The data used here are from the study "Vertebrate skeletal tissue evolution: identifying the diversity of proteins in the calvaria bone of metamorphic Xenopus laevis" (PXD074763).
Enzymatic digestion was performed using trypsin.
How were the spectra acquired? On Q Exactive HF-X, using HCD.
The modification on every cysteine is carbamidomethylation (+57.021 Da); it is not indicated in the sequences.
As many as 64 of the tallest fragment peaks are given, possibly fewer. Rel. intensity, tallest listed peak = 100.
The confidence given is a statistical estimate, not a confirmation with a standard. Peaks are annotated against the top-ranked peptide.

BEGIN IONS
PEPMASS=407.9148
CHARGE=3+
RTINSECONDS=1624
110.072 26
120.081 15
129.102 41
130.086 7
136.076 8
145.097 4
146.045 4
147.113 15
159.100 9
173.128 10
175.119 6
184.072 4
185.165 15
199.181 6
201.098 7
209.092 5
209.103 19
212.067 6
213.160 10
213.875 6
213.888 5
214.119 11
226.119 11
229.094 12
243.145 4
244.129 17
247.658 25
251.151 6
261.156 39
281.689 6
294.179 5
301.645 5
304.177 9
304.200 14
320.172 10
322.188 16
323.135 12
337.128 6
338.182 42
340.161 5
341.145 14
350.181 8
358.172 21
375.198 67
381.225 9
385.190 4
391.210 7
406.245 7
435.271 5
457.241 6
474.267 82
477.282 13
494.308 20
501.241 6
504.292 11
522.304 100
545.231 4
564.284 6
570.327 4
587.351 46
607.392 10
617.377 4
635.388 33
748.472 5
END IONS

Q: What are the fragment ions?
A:
imm. H	110.072
y_1-H2O	129.102
y_1-NH3	130.086
y_1	147.113
a_2	173.128
int. LV-CO	185.165
int. NN-CO	201.098
int. HA	209.103
int. LV	213.160
int. VN	214.119
int. NN	229.094
y_2-H2O	243.145
y_2-NH3	244.129
int. LH	251.151
y_2	261.156
y_5++	294.179
b_3-H2O	320.172
int. LHA	322.188
b_3	338.182
y_3-NH3	358.172
y_3	375.198
b_4-H2O	391.210
int. LHAL	435.271
y_4-NH3	457.241
y_4	474.267
a_5	494.308
b_5-H2O	504.292
b_5	522.304
y_5-NH3	570.327
y_5	587.351
a_6	607.392
b_6-H2O	617.377
b_6	635.388
b_7	748.472

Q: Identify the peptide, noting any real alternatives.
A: SLHALILVNNK
ID confidence: 99%

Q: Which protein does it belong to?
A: Decorin (dcn.S, Q6GNX8), residues 111 to 121.

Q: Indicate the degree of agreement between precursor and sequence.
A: Against the calculated m/z of 407.9153, the error is -1.3 ppm.

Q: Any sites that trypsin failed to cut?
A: The peptide contains none.

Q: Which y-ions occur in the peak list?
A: y1, y2, y3, y4 and y5.